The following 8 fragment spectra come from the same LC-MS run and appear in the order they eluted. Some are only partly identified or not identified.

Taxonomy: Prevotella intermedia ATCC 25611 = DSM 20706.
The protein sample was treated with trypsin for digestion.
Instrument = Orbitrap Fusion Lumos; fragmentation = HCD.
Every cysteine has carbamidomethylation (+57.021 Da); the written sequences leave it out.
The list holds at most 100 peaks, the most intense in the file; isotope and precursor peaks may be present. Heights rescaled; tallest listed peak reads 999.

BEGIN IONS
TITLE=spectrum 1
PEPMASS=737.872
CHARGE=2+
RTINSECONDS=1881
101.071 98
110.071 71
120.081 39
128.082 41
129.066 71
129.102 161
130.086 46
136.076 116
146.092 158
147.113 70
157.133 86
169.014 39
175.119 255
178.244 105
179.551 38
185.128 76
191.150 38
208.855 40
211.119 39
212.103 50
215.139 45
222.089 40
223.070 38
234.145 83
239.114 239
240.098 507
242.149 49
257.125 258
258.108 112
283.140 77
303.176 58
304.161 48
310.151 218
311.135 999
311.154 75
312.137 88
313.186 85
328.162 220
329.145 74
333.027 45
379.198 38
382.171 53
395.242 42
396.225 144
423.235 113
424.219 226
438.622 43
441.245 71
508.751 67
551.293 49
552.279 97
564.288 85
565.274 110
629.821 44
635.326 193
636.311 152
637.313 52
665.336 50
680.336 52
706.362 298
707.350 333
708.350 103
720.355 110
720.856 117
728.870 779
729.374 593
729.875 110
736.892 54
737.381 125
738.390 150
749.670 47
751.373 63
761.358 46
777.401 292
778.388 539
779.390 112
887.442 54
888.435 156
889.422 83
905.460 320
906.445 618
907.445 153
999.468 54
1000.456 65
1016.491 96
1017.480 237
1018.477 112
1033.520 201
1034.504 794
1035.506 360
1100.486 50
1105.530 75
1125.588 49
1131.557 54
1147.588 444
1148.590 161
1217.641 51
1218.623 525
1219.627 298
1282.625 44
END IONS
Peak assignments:
101.071,a1
120.081,F immonium
157.133,internal AL-CO
175.119,y1
185.128,internal AL
239.114,b2-H2O
240.098,b2-NH3
242.149,internal LQ
257.125,b2
304.161,y2
310.151,b3-H2O
311.135,b3-NH3
311.154,b3-H2O 13C
312.137,b3-NH3 13C
313.186,internal QAL
328.162,b3
423.235,b4-H2O
424.219,b4-NH3
441.245,b4
551.293,b5-H2O
552.279,b5-NH3
565.274,y4
636.311,y5
637.313,y5 13C
665.336,y12-NH3 2+
680.336,b6-NH3
707.350,y6
708.350,y6 13C
728.870,prec-H2O 2+
729.374,prec-H2O 2+ 13C
729.875,prec-H2O 2+ 13C2
751.373,b7-NH3
761.358,y7-NH3
778.388,y7
779.390,y7 13C
889.422,y8-NH3
906.445,y8
907.445,y8 13C
1017.480,y9-NH3
1018.477,y9-NH3 13C
1034.504,y9
1035.506,y9 13C
1147.588,y10
1148.590,y10 13C
1218.623,y11
1219.627,y11 13C
1282.625,b12-H2O
Interpretation: QQALQQAAANFQ[+0.9840]R (likely, 65%) or QQALQQAAAN[+0.9840]FQR (long shot, 30%)
Too few site-determining ions to place the modification firmly.

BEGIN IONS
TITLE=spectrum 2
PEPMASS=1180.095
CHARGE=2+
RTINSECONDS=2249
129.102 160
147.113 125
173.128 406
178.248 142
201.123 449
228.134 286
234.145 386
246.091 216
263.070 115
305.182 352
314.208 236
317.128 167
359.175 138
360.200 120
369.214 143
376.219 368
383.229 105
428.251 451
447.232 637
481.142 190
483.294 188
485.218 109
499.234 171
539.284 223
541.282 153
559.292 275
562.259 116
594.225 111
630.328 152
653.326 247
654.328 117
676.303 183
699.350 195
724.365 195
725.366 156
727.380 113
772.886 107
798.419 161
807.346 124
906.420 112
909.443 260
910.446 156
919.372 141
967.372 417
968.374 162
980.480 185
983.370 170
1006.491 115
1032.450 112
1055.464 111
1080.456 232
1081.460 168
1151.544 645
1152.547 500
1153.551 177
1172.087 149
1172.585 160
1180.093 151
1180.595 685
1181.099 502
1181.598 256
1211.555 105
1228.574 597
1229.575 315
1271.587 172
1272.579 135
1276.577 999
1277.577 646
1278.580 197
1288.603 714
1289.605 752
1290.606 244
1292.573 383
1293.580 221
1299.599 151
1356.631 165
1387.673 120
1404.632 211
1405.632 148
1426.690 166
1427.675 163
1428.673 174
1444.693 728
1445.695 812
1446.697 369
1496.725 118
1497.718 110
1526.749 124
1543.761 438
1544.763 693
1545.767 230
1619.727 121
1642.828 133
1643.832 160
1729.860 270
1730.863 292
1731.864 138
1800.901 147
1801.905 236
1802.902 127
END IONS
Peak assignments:
129.102,y1-H2O
147.113,y1
173.128,a2
201.123,b2
228.134,internal IN
234.145,y2
246.091,internal NM
305.182,y3
314.208,b3
317.128,internal NMA
359.175,internal INM
376.219,y4
428.251,b4
539.284,y5
541.282,b5-H2O
559.292,b5
630.328,b6
653.326,y6
654.328,y6 13C
699.350,b7-H2O
724.365,y7
725.366,y7 13C
798.419,b8-H2O
909.443,y9
910.446,y9 13C
980.480,y10
1151.544,y12
1152.547,y12 13C
1153.551,y12 13C2
1180.093,prec 2+
1271.587,y13-NH3
1288.603,y13
1289.605,y13 13C
1290.606,y13 13C2
1387.673,y14
1426.690,y15-H2O
1427.675,y15-NH3
1428.673,y15-NH3 13C
1444.693,y15
1445.695,y15 13C
1446.697,y15 13C2
1543.761,y16
1544.763,y16 13C
1545.767,y16 13C2
1642.828,y17
1643.832,y17 13C
1729.860,y18
1730.863,y18 13C
1731.864,y18 13C2
1800.901,y19
1801.905,y19 13C
1802.902,y19 13C2
Interpretation: SIINMASVVGVHGNAGQANYAASK (near certain, 99%)
Formula: C100H163N31O33S; Bond coverage: 20 of 23; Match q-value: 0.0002; Taxon: Prevotella intermedia; Cleavage: one end was not made by the enzyme

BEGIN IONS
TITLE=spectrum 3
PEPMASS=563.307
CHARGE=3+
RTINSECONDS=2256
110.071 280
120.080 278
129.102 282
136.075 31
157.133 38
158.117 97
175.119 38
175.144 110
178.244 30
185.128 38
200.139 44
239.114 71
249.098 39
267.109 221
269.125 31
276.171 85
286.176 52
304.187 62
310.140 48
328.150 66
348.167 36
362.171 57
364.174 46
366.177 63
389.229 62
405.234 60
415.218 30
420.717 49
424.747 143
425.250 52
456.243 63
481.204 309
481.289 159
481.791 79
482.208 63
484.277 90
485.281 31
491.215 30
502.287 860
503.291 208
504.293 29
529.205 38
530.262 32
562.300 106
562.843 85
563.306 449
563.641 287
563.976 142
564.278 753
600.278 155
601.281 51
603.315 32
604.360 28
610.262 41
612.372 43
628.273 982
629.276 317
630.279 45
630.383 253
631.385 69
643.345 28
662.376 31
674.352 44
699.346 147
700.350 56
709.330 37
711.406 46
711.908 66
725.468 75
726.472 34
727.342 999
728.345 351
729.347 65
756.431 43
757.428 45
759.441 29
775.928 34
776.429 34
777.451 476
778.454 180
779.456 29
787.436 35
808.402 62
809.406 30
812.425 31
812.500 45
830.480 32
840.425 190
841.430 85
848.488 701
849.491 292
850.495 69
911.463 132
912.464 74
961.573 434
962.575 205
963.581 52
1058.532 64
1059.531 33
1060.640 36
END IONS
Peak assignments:
110.071,H immonium
120.080,F immonium
157.133,internal LA-CO
185.128,internal LA
239.114,a2
249.098,b2-H2O
267.109,b2
276.171,internal FK
286.176,y2-H2O
304.187,y2
348.167,b3-H2O
362.171,internal VDF
364.174,b6 2+
366.177,b3
389.229,y6 2+
405.234,y3
420.717,b7 2+
424.747,y7 2+
425.250,y7 2+ 13C
481.204,b4
481.289,y8 2+
481.791,y8 2+ 13C
482.208,b4 13C
484.277,y4-H2O
485.281,y4-H2O 13C
491.215,internal EVDF
502.287,y4
503.291,y4 13C
504.293,y4 13C2
563.306,prec 3+
563.641,prec 3+ 13C
563.976,prec 3+ 13C2
600.278,a5
601.281,a5 13C
604.360,y10 2+
610.262,b5-H2O
612.372,y5-H2O
628.273,b5
629.276,b5 13C
630.279,b5 13C2
630.383,y5
631.385,y5 13C
699.346,a6
700.350,a6 13C
709.330,b6-H2O
711.406,y12 2+
711.908,y12 2+ 13C
727.342,b6
728.345,b6 13C
729.347,b6 13C2
759.441,y6-H2O
775.928,y13 2+
776.429,y13 2+ 13C
777.451,y6
778.454,y6 13C
779.456,y6 13C2
812.425,a7
830.480,y7-H2O
840.425,b7
841.430,b7 13C
848.488,y7
849.491,y7 13C
850.495,y7 13C2
911.463,b8
912.464,b8 13C
961.573,y8
962.575,y8 13C
963.581,y8 13C2
1058.532,b9
1059.531,b9 13C
1060.640,y9
Interpretation: HEVDFVLAFKPTE[+14.0157]K[+14.0157] (very likely, 85%) or none of these (long shot, 15%)
Formula: C80H122N18O22; Bond coverage: 12 of 13

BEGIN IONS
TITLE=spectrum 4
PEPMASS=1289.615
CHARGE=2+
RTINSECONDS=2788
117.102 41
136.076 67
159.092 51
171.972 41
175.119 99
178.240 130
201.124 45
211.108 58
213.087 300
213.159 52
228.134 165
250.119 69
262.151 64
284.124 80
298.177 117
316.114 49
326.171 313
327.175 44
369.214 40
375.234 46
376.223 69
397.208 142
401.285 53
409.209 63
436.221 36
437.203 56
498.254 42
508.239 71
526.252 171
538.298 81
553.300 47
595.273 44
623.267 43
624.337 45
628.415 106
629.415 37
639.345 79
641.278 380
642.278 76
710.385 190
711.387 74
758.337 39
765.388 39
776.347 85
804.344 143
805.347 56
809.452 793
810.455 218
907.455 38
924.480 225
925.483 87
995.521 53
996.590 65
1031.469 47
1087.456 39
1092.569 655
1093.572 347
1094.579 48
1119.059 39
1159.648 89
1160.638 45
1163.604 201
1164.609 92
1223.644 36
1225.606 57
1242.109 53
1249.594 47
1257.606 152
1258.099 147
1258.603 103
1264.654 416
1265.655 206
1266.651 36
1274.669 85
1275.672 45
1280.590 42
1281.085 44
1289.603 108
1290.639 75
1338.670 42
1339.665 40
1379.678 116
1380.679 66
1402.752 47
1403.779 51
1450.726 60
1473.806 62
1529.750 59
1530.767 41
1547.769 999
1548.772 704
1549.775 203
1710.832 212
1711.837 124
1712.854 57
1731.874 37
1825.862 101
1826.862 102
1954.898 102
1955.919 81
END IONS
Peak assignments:
136.076,Y immonium
175.119,y1
201.124,internal IS
211.108,b2-NH3
213.087,internal PD
228.134,b2
262.151,y2
284.124,internal PAD
316.114,internal AED
326.171,internal PDI
327.175,internal PDI 13C
375.234,y3
397.208,internal PDIA
526.252,internal PDIAE
538.298,y4
553.300,b5
624.337,b6
639.345,y5
641.278,internal PDIAED
642.278,internal PDIAED 13C
710.385,y6
711.387,y6 13C
765.388,y15-H2O 2+
809.452,y7
810.455,y7 13C
907.455,y8-NH3
924.480,y8
925.483,y8 13C
995.521,y9
1031.469,b9
1092.569,y10
1093.572,y10 13C
1094.579,y10 13C2
1163.604,y11
1164.609,y11 13C
1264.654,y12
1265.655,y12 13C
1266.651,y12 13C2
1379.678,y13
1380.679,y13 13C
1450.726,y14
1529.750,y15-H2O
1547.769,y15
1548.772,y15 13C
1549.775,y15 13C2
1710.832,y16
1711.837,y16 13C
1712.854,y16 13C2
1825.862,y17
1826.862,y17 13C
1954.898,y18
Interpretation: VQPDIAEDYPADTAPADVATYISR (likely, 75%) or none of these (long shot, 25%)

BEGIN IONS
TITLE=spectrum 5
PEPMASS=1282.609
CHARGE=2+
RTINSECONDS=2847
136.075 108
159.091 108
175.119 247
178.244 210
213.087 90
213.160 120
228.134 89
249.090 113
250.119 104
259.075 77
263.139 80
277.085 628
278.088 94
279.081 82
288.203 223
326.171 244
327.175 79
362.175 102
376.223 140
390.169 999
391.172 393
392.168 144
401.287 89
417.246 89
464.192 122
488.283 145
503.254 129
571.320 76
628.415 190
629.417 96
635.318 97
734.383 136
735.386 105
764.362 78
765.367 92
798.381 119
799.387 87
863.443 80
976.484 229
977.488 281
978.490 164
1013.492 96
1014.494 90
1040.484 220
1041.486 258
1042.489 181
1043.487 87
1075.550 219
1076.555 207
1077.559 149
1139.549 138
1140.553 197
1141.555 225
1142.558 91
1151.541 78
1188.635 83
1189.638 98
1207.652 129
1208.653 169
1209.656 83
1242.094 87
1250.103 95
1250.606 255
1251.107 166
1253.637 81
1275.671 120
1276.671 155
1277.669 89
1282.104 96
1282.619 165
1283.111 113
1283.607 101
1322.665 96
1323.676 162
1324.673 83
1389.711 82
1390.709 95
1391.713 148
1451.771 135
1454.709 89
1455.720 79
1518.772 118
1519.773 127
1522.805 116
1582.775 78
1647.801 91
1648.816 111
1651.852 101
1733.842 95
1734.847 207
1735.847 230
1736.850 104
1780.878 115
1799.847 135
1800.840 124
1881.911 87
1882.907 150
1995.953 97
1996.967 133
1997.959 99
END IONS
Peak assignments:
136.075,Y immonium
159.091,W immonium
175.119,y1
250.119,a2
288.203,y2
401.287,y3
464.192,b3
628.415,y5
629.417,y5 13C
976.484,y17 2+
1041.486,y18-NH3 2+
1189.638,y10-H2O
1207.652,y10
1208.653,y10 13C
1209.656,y10 13C2
1322.665,y11
1323.676,y11 13C
1324.673,y11 13C2
Interpretation: NYWM[+15.9949]TAEEAKDYGMIDQVLIR selected as M+2 (near certain, 98%)
Formula: C113H172N28O36S2; Bond coverage: 8 of 20; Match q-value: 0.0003; Taxon: Prevotella intermedia

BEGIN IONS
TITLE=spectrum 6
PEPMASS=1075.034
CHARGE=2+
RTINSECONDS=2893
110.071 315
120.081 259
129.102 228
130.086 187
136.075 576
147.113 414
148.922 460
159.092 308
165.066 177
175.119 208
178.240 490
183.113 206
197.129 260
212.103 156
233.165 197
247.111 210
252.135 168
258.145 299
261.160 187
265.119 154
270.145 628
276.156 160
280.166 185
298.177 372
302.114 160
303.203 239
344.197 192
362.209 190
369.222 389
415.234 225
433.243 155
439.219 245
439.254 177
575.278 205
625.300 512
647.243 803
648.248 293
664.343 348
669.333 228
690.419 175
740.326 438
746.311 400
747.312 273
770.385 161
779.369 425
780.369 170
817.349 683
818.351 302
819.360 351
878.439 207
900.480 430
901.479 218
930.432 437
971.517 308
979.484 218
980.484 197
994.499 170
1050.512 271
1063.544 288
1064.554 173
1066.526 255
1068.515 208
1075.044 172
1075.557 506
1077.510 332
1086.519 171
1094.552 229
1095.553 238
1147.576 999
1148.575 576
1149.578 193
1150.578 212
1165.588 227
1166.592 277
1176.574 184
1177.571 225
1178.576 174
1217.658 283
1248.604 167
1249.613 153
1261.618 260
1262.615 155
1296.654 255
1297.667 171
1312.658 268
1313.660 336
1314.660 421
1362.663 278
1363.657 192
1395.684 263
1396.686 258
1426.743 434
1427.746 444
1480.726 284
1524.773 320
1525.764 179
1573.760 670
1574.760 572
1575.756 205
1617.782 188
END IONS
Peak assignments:
110.071,H immonium
129.102,y1-H2O
130.086,y1-NH3
136.075,Y immonium
147.113,y1
159.092,W immonium
252.135,b2-H2O
258.145,y2-H2O
270.145,b2
276.156,y2
280.166,internal SPL-H2O
298.177,internal SPL
439.219,y3
439.254,internal PLID
625.300,y4
669.333,b5
740.326,y5
770.385,b6
1063.544,y8
1064.554,y8 13C
1066.526,prec-NH3 2+
1068.515,b9-H2O
1086.519,b9
1150.578,y9
1296.654,b11
1297.667,b11 13C
1362.663,y11-NH3
1363.657,y11-NH3 13C
1480.726,y12
1524.773,b13
1525.764,b13 13C
1617.782,y13
Interpretation: [+42.0106]-LNVYHTQTSPLIDWYEK (toss-up, 40%) or none of these (toss-up, 60%)

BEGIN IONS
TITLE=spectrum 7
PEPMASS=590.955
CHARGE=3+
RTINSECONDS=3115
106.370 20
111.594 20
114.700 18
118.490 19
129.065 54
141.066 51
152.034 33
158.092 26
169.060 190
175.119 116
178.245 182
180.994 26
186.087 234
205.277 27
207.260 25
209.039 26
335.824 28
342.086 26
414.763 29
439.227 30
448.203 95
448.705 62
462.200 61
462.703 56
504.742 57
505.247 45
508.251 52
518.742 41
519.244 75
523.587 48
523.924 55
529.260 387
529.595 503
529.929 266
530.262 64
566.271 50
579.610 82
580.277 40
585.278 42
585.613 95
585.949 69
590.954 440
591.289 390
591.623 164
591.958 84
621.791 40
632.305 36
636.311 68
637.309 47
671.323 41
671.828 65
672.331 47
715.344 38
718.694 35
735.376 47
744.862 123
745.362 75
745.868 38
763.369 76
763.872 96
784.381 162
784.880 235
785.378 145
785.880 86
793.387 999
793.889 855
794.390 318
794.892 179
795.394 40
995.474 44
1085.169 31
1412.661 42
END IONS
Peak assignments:
158.092,a2
169.060,b2-NH3
175.119,y1
186.087,b2
462.200,internal QGFE
508.251,y4
529.260,y13 3+
529.595,y13 3+ 13C
529.929,y13 3+ 13C2
530.262,y13 3+ 13C3
585.278,prec-NH3 3+
590.954,prec 3+
591.289,prec 3+ 13C
591.623,prec 3+ 13C2
591.958,prec 3+ 13C3
621.791,y10 2+
636.311,y5
637.309,y5 13C
671.323,y11 2+
671.828,y11 2+ 13C
672.331,y11 2+ 13C2
735.376,y6
744.862,y12 2+
745.362,y12 2+ 13C
745.868,y12 2+ 13C2
784.381,y13-H2O 2+
784.880,y13-NH3 2+
785.378,y13-NH3 2+ 13C
785.880,y13-NH3 2+ 13C2
793.387,y13 2+
793.889,y13 2+ 13C
794.390,y13 2+ 13C2
794.892,y13 2+ 13C3
Interpretation: GQPFVVQELVQGFER plus a calcium ion in place of two protons (+37.947 Da), site not determined (very likely, 90%)

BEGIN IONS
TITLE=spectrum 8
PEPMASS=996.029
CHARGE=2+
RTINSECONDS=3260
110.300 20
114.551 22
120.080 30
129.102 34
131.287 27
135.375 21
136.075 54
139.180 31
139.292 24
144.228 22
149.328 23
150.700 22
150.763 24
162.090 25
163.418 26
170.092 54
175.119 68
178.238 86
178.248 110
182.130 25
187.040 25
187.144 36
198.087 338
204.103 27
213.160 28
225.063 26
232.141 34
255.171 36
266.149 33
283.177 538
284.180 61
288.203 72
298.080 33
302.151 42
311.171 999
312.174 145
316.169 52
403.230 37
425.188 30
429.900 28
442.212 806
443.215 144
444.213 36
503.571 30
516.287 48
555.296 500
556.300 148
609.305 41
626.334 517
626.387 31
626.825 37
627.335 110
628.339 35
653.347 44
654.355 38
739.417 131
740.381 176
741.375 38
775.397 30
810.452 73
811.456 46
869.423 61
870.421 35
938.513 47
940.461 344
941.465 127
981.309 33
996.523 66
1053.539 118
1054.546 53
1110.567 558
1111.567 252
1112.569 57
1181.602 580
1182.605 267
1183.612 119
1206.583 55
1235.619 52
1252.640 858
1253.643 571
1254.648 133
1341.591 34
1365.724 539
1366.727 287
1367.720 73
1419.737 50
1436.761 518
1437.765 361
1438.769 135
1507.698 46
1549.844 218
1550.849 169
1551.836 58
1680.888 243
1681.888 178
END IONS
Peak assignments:
170.092,a2
175.119,y1
198.087,b2
283.177,a3
284.180,a3 13C
302.151,internal GIM
311.171,b3
312.174,b3 13C
316.169,internal MLA
425.188,b4-NH3
442.212,b4
443.215,b4 13C
516.287,y4
555.296,b5
556.300,b5 13C
609.305,b6-NH3
626.334,b6
626.825,y12 2+
627.335,b6 13C
628.339,b6 13C2
653.347,y5
654.355,y5 13C
739.417,b7
740.381,y6
810.452,b8
811.456,b8 13C
869.423,y7
870.421,y7 13C
938.513,b10
940.461,y8
941.465,y8 13C
1053.539,y9
1054.546,y9 13C
1110.567,y10
1111.567,y10 13C
1112.569,y10 13C2
1181.602,y11
1182.605,y11 13C
1183.612,y11 13C2
1235.619,y12-NH3
1252.640,y12
1253.643,y12 13C
1254.648,y12 13C2
1365.724,y13
1366.727,y13 13C
1367.720,y13 13C2
1419.737,y14-NH3
1436.761,y14
1437.765,y14 13C
1438.769,y14 13C2
1549.844,y15
1550.849,y15 13C
1680.888,y16
1681.888,y16 13C
Interpretation: [+26.0157]-NGIMLAIAAGIAESHNLNR (very likely, 90%)
Bond coverage: 15 of 18; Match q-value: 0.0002; Taxon: Prevotella intermedia